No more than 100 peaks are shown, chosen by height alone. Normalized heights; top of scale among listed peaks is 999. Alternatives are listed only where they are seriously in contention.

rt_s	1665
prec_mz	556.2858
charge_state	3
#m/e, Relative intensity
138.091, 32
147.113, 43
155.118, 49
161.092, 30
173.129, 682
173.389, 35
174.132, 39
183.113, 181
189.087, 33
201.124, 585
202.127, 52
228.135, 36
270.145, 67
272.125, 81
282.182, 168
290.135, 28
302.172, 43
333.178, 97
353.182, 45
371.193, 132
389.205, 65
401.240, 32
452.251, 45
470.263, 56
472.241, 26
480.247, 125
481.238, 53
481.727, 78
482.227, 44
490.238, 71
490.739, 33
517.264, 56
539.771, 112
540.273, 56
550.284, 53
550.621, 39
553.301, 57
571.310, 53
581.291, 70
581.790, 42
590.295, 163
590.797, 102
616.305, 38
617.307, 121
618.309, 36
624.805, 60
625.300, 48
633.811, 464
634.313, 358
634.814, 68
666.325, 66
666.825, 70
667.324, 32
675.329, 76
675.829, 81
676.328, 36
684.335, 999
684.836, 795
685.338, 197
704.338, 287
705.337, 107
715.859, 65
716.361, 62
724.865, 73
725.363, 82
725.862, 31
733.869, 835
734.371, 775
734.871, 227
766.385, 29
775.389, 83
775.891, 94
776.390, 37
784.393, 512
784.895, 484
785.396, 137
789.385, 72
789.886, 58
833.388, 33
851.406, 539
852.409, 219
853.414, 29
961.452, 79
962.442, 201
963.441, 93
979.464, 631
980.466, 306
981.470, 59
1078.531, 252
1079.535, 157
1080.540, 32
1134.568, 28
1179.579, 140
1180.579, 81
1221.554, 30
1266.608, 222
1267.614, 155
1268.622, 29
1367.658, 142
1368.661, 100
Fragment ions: y1 147.113; int(TS-CO) 161.092; a2 173.129; a2 isotope 174.132; b2-H2O 183.113; int(TS) 189.087; b2 201.124; b2 isotope 202.127; int(VQ) 228.135; int(TST-H2O) 272.125; b3-H2O 282.182; int(TST) 290.135; int(TVT) 302.172; y3 333.178; int(TVTS) 389.205; b4 401.240; b5-H2O 470.263; y4 480.247; y8-NH3 2+ 481.727; y8-NH3 2+ isotope 482.227; y8 2+ 490.238; y8 2+ isotope 490.739; y9 2+ 539.771; y9 2+ isotope 540.273; precursor-H2O 3+ 550.284; precursor-H2O 3+ isotope 550.621; b6-H2O 571.310; y10-H2O 2+ 581.291; y10-H2O 2+ isotope 581.790; y10 2+ 590.295; y10 2+ isotope 590.797; y5 617.307; y5 isotope 618.309; y11-H2O 2+ 624.805; y11 2+ 633.811; y11 2+ isotope 634.313; y11 2+ 2nd isotope 634.814; y12-H2O 2+ 675.329; y12-NH3 2+ 675.829; y12-NH3 2+ isotope 676.328; y12 2+ 684.335; y12 2+ isotope 684.836; y12 2+ 2nd isotope 685.338; y6 704.338; y6 isotope 705.337; y13-H2O 2+ 724.865; y13-NH3 2+ 725.363; y13-NH3 2+ isotope 725.862; y13 2+ 733.869; y13 2+ isotope 734.371; y13 2+ 2nd isotope 734.871; y14-H2O 2+ 775.389; y14-H2O 2+ isotope 775.891; y14-H2O 2+ 2nd isotope 776.390; y14 2+ 784.393; y14 2+ isotope 784.895; y14 2+ 2nd isotope 785.396; y7-H2O 833.388; y7 851.406; y7 isotope 852.409; y7 2nd isotope 853.414; y8-H2O 961.452; y8-NH3 962.442; y8-NH3 isotope 963.441; y8 979.464; y8 isotope 980.466; y8 2nd isotope 981.470; y9 1078.531; y9 isotope 1079.535; y9 2nd isotope 1080.540; y10 1179.579; y10 isotope 1180.579; y11 1266.608; y11 isotope 1267.614; y11 2nd isotope 1268.622; y12 1367.658; y12 isotope 1368.661
Sequence: VTVTSTVQFSHFGEK
Chance of being right: 0.99
Alternative assignments: none found
PTMs: none | Elemental formula: C75H115N19O24 | Bond coverage: 13 of 14 | Neutral mass: 1665.836 Da

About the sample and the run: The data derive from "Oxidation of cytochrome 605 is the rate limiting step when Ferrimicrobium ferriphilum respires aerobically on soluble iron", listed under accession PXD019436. The analysed material came from Ferrimicrobium acidiphilum DSM 19497. Sample conditions: run type: fraction series; strain: DSM 19497; material: cells; fraction: basic reverse phase fraction 11. Enzyme: trypsin. The instrument was Orbitrap Fusion, and the fragmentation method was HCD.